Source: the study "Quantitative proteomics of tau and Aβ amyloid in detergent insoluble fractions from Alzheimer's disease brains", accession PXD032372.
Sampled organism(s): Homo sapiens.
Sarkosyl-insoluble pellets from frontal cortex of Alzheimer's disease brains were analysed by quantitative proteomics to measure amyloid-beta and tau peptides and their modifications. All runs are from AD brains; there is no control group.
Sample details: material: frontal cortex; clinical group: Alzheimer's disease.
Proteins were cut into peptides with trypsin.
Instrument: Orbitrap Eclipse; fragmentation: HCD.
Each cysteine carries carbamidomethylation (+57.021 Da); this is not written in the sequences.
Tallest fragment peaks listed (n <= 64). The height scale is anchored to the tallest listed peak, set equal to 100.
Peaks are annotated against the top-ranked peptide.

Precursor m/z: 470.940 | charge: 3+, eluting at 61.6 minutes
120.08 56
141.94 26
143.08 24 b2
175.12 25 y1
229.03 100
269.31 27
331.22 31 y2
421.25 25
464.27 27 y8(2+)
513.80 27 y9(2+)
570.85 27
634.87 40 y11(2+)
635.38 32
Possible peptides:
#1 AAEIVLSALPDRR	probable, 90%
Modified residues: none
Share of listed intensity explained: 37%
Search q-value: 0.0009
Source protein: Protein prune homolog 2 (PRUNE2, Q8WUY3)
Position in protein: 2426-2438
Taxon: Homo sapiens
Neutral mass: 1409.798 Da